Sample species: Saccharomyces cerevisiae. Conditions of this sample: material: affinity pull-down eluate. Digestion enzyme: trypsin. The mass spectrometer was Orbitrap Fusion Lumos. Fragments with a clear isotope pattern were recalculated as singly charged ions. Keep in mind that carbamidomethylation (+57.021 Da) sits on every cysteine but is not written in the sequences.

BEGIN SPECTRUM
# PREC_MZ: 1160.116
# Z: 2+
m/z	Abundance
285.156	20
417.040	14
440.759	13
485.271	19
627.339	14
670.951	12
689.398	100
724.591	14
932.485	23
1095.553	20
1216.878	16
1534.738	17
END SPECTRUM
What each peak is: 285.156 -> b3; 485.271 -> b5; 689.398 -> y6; 932.485 -> y9; 1095.553 -> y10
Top hit: LGNISIVDALLDYGADPFIANK
Certainty: uncertain
Measured neutral mass: 2318.217 Da